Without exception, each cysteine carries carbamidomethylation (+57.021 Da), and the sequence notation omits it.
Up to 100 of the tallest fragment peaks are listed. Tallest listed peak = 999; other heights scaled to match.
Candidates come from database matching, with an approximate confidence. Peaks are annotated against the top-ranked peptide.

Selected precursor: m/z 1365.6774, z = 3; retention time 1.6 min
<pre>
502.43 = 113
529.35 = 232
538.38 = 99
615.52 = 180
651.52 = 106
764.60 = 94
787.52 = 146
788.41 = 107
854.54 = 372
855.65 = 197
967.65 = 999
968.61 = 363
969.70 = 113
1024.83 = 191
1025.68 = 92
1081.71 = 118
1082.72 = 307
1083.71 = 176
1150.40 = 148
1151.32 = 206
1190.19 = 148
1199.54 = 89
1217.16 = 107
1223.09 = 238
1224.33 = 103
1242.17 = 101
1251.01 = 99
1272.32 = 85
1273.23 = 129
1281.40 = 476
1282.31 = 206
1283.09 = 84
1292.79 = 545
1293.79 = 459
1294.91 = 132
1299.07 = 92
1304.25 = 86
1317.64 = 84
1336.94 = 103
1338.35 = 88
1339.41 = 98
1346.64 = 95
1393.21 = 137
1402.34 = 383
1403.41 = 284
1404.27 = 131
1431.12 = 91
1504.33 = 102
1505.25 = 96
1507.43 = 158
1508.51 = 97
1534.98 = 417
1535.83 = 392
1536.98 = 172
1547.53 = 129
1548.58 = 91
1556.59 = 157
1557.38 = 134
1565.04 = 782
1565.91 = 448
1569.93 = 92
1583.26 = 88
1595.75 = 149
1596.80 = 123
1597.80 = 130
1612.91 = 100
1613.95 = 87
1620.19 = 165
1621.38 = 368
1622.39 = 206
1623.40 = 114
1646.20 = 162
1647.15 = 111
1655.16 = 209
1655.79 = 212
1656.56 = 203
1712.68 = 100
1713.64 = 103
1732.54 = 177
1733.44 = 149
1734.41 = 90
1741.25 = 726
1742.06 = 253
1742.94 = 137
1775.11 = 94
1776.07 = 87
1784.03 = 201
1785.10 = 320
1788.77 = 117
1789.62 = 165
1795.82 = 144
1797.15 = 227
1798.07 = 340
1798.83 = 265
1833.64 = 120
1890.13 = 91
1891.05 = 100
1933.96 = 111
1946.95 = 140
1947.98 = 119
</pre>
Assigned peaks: 502.43 (b5+) | 529.35 (y5+) | 615.52 (b6+) | 787.52 (b8+) | 854.54 (y8+) | 855.65 (y8+ isotope) | 967.65 (y9+) | 968.61 (y9+ isotope) | 1024.83 (y18++ or b19++) | 1081.71 (b20++) | 1082.72 (y10+) | 1083.71 (y10+ isotope) | 1150.40 (b21++ or y20++) | 1199.54 (b12-H2O+) | 1251.01 (y22++) | 1281.40 (b23++) | 1292.79 (y12+) | 1293.79 (y12+ isotope) | 1338.35 (b24++) | 1393.21 (b25-H2O++) | 1402.34 (b25++) | 1504.33 (y26++) | 1507.43 (b27++) | 1534.98 (y14+) | 1535.83 (y14+ isotope) | 1565.04 (b28++) | 1595.75 (b15+) | 1596.80 (b15+ isotope) | 1621.38 (b29++) | 1655.16 (y29++) | 1712.68 (y30++) | 1741.25 (y31++) | 1784.03 (b32++) | 1795.82 (b17+) | 1833.64 (b33++) | 1890.13 (b34++) | 1933.96 (y17+) | 1946.95 (b35++)
Peptide candidates:
1) APYAVIGDATEEQHLSLHDNHFDNQPIDLPLDVLLGK	almost certain
PTMs: none; Molecular formula: C183H280N48O59; Calculated monoisotopic mass: 4094.0385 Da; Precursor error: -6.9 ppm; Share of listed intensity explained: 53%; Neutral mass: 4094.010 Da

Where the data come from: The peptides come from proteins digested with trypsin. Run on LTQ Orbitrap Velos. MS2 resolution: low (0.5 m/z tolerance).